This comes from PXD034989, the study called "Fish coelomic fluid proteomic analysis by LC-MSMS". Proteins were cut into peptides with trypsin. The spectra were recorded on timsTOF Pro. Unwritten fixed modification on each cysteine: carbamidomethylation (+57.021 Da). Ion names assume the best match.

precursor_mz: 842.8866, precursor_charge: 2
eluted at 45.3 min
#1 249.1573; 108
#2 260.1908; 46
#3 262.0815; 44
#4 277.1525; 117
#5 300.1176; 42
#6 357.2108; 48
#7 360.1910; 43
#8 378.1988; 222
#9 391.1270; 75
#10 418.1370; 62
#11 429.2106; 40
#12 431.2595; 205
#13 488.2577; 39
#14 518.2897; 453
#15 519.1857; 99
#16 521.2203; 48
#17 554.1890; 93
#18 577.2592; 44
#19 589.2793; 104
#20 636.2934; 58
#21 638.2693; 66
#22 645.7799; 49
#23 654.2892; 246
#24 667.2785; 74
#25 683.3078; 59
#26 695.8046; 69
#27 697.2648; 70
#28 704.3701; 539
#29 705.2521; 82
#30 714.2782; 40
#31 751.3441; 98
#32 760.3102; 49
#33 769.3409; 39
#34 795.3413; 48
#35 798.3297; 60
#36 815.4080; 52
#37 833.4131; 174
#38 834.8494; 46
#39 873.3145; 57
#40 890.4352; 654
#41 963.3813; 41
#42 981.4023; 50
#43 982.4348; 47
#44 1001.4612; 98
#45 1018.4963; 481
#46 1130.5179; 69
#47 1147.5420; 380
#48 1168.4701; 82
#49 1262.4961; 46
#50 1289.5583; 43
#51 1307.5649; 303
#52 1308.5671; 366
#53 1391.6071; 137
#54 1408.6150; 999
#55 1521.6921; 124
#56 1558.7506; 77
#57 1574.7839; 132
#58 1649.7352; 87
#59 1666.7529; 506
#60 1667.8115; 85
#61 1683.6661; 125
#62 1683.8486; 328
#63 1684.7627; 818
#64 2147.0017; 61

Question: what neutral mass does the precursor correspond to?
1683.759 Da, found by subtracting 1.00728 from the m/z and multiplying the difference by 2.

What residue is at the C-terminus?
Lysine (K)

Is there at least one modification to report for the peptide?
No modification to report.

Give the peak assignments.
249.1573 -> a2; 277.1525 -> b2; 357.2108 -> y3-NH3; 360.1910 -> b3-H2O; 378.1988 -> b3; 391.1270 -> internal TCE; 418.1370 -> internal CEQ; 431.2595 -> y4; 518.2897 -> y5; 519.1857 -> internal TCEQ; 645.7799 -> y11-NH3^2+; 654.2892 -> y11^2+; 667.2785 -> b5; 695.8046 -> y12-H2O^2+; 704.3701 -> y6; 795.3413 -> b6; 815.4080 -> y7-H2O; 833.4131 -> y7; 890.4352 -> y8; 963.3813 -> b8-H2O; 981.4023 -> b8; 1001.4612 -> y9-NH3; 1018.4963 -> y9; 1130.5179 -> y10-NH3; 1147.5420 -> y10; 1289.5583 -> y11-H2O; 1307.5649 -> y11; 1308.5671 -> y11 13C; 1391.6071 -> y12-NH3; 1408.6150 -> y12; 1521.6921 -> y13; 1684.7627 -> p

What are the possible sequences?
YLTCEQGEWSGNIK
Conf.: very strong

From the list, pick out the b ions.
b2, b3, b5, b6 and b8.

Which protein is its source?
Sushi domain-containing protein (A0A8C2E6W7, Cyprinus carpio), residues 199 to 212 (shared; other genes: 3).